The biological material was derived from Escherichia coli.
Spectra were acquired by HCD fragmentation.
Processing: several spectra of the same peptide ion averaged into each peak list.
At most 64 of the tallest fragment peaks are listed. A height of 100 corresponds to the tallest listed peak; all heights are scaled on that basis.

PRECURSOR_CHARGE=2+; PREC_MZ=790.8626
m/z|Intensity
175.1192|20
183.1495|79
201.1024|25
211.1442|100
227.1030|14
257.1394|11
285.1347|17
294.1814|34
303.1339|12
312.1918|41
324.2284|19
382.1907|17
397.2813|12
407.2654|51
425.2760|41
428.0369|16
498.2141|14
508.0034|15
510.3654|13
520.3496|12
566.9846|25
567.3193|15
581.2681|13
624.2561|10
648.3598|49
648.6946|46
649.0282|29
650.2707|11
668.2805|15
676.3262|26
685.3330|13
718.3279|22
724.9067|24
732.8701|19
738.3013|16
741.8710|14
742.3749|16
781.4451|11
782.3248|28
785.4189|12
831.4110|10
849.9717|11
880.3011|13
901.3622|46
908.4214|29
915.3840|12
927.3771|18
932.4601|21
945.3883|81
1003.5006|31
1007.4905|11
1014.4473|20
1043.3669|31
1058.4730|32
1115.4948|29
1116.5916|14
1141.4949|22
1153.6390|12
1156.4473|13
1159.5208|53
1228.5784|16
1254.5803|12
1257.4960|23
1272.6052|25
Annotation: {"175.12": "y1", "498.21": "y3", "880.30": "y6", "1043.37": "y7", "1156.45": "y8", "1257.50": "y9", "211.14": "b2", "324.23": "b3", "425.28": "b4", "668.28": "y5-H3PO4", "945.39": "y7-H3PO4", "1058.47": "y8-H3PO4", "1159.52": "y9-H3PO4", "1272.61": "y10-H3PO4", "685.33": "y11-H3PO4^2", "407.27": "b4-H2O", "520.35": "b5-H2O", "183.15": "a2", "397.28": "a4", "741.87": "prec-H3PO4^2", "294.18": "PLT-H2O internal", "312.19": "PLT internal", "742.37": "prec-H3PO4^2 isotope"}
Leading candidate: LPLTIYNTS(+79.97)C(+57.02)YR (moderate); or LPLTIYNT(+79.97)SC(+57.02)YR (very weak)
Too few site-determining ions to place the modification firmly.